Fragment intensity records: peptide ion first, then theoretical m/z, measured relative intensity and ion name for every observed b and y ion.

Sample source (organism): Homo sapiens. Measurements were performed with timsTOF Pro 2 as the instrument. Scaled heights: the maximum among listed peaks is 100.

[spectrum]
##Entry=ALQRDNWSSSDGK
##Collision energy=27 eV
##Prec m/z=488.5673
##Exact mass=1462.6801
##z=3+
# m/z,I,Annotation
486.238,49,b(8)²⁺
493.225,78,y(5)
573.270,25,b(10)²⁺
576.257,49,y(10)²⁺
580.257,50,y(6)
584.315,37,b(5)
640.287,79,y(11)²⁺
698.358,100,b(6)

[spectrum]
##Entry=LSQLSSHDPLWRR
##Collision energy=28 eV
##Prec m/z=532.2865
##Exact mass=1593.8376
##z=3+
# m/z,I,Annotation
329.182,27,b(3)
442.266,40,b(4)
529.298,32,b(5)
533.781,61,y(8)²⁺
577.297,60,y(9)²⁺
633.839,100,y(10)²⁺
710.870,67,b(12)²⁺
741.384,36,y(12)²⁺
965.469,24,b(9)
979.522,40,y(7)
1066.554,35,y(8)
1153.586,78,y(9)
1266.670,41,y(10)

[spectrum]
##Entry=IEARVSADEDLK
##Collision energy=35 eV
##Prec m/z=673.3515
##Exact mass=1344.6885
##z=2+
# m/z,I,Annotation
260.197,39,y(2)
504.266,100,y(4)
727.410,61,b(7)
842.437,51,b(8)
971.479,52,b(9)
1086.506,43,b(10)
1199.590,86,b(11)

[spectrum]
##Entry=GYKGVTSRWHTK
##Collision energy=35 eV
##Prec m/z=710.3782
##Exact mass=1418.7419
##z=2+
# m/z,I,Annotation
406.208,59,b(4)
505.277,100,b(5)
571.299,43,y(4)
814.432,45,y(6)
849.458,58,b(8)
915.480,55,y(7)
1014.548,80,y(8)
1035.537,58,b(9)
1071.569,44,y(9)
1172.596,43,b(10)
1199.664,45,y(10)

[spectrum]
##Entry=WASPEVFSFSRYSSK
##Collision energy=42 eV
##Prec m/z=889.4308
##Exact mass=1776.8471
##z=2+
# m/z,I,Annotation
258.124,61,b(2)
345.156,100,b(3)
484.240,55,y(4)
670.320,84,b(6)
727.373,77,y(6)
874.442,80,y(7)
961.474,27,y(8)
1051.488,47,b(9)
1108.542,17,y(9)
1207.611,51,y(10)
1294.621,52,b(11)
1336.653,66,y(11)
1433.706,33,y(12)
1520.738,8,y(13)
1631.749,7,b(14)

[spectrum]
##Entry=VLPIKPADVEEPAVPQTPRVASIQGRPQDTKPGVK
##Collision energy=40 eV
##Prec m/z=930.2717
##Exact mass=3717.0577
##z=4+
# m/z,I,Annotation
400.255,63,y(4)
423.297,69,b(4)
528.350,100,y(5)
551.392,36,b(5)
629.398,34,y(6)
834.508,86,b(8)
1191.662,8,b(11)

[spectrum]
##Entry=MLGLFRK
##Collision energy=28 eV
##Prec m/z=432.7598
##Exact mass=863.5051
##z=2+
# m/z,I,Annotation
245.132,48,b(2)
450.282,53,y(3)
563.366,34,y(4)
620.388,100,y(5)
733.472,35,y(6)

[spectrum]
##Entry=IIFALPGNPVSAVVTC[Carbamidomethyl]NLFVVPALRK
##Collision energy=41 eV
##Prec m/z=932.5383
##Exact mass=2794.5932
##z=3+
# m/z,I,Annotation
227.175,30,b(2)
374.244,53,b(3)
445.281,100,b(4)
487.335,25,y(4)
558.365,32,b(5)
584.388,15,y(5)
655.418,35,b(6)
683.456,21,y(6)
709.403,26,y(12)²⁺
782.525,13,y(7)
887.506,24,y(16)²⁺
929.593,38,y(8)
985.566,14,y(18)²⁺
1042.588,24,y(19)²⁺
1071.099,20,y(20)²⁺
1119.625,56,y(21)²⁺
1156.720,3,y(10)
1176.167,27,y(22)²⁺
1211.686,24,y(23)²⁺
1279.741,15,b(13)
1285.220,23,y(24)²⁺
1417.798,7,y(12)
1479.857,17,b(15)
1516.867,19,y(13)

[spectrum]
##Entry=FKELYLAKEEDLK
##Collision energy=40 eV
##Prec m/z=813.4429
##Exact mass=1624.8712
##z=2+
# m/z,I,Annotation
260.197,65,y(2)
276.171,67,b(2)
375.224,74,y(3)
405.213,98,b(3)
504.266,94,y(4)
518.297,78,b(4)
633.309,68,y(5)
681.361,49,b(5)
761.404,44,y(6)
794.445,42,b(6)
832.441,77,y(7)
945.525,81,y(8)
993.577,39,b(8)
1108.589,100,y(9)
1221.672,39,y(10)
1251.662,31,b(10)
1350.715,8,y(11)
1366.689,36,b(11)
1479.773,17,b(12)

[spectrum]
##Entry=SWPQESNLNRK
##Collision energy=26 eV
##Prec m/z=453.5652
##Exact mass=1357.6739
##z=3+
# m/z,I,Annotation
417.257,62,y(3)
494.762,69,y(8)²⁺
530.341,34,y(4)
543.289,100,y(9)²⁺
644.384,56,y(5)
731.416,6,y(6)
860.458,30,y(7)
988.517,30,y(8)

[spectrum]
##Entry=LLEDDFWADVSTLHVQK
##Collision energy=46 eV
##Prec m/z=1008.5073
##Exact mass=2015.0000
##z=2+
# m/z,I,Annotation
586.272,75,b(5)
624.383,44,y(5)
733.340,65,b(6)
812.462,7,y(7)
911.531,44,y(8)
990.457,42,b(8)
1026.558,65,y(9)
1097.595,100,y(10)
1105.484,27,b(9)
1204.552,48,b(10)
1283.674,43,y(11)

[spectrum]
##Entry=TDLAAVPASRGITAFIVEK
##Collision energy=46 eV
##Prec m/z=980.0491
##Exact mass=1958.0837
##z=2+
# m/z,I,Annotation
276.155,59,y(2)
375.224,63,y(3)
401.203,43,b(4)
472.240,100,b(5)
488.308,30,y(4)
571.309,45,b(6)
635.376,42,y(5)
706.413,24,y(6)
807.461,22,y(7)
1039.553,35,b(11)
1152.637,13,b(12)
1324.722,13,b(14)
1388.790,11,y(13)
1471.790,15,b(15)

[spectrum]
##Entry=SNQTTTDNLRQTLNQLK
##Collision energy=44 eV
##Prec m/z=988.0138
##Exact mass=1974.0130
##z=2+
# m/z,I,Annotation
330.141,100,b(3)
388.255,55,y(3)
615.382,88,y(5)
1000.590,78,y(8)
1227.717,33,y(10)
1360.645,38,b(12)
1443.791,18,y(12)

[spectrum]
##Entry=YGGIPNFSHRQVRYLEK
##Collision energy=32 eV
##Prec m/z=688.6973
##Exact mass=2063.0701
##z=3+
# m/z,I,Annotation
391.198,49,b(4)
837.447,100,y(13)²⁺
838.426,47,b(14)²⁺
893.989,36,y(14)²⁺
922.500,48,y(15)²⁺
951.011,32,y(16)²⁺